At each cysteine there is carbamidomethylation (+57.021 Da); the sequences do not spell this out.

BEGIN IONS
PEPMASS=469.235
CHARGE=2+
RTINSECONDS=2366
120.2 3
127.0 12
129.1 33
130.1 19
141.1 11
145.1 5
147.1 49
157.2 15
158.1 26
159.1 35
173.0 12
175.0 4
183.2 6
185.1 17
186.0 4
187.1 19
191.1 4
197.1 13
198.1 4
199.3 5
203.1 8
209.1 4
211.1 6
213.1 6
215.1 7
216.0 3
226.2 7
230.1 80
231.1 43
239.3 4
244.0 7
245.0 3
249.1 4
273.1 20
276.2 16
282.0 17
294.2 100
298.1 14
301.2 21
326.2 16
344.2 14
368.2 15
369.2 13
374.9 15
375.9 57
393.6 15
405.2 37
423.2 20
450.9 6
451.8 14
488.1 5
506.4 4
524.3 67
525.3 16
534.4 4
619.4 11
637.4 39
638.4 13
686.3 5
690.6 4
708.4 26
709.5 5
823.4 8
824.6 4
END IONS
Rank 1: GGDALTEFK
ID confidence: 99%
Intensity explained: 50%
Bond coverage: 7 of 8
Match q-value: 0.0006
Protein: Ubiquitin 3 binding protein But2 C-terminal domain-containing protein (FOXG_09557, A0A0J9VCM1)
Residues the ladder does not order: none
Ions assigned: [(147.1, "y1 +K"), (294.2, "y2 +F"), (423.2, "y3 +E"), (524.3, "y4 +T"), (637.4, "y5 +L"), (708.4, "y6 +A"), (823.4, "y7 +D"), (230.1, "b3 +GGD"), (301.2, "b4 +A"), (129.1, "y1-H2O"), (276.2, "y2-H2O"), (405.2, "y3-H2O"), (506.4, "y4-H2O"), (213.1, "b3-NH3"), (120.2, "Imm-F"), (525.3, "y4 13C"), (638.4, "y5 13C"), (709.5, "y6 13C"), (824.6, "y7 13C")]

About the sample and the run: Material from Fusarium oxysporum f. sp. lycopersici 4287 was analysed. Sample details: strain: 4287; extract: secreted proteins, 3 kDa cutoff concentrate, in-gel trypsin digest. Proteolytic enzyme: trypsin. The mass spectrometer used for acquisition was LTQ Orbitrap Elite. Fragment masses are of low resolution, good to about 0.5 m/z.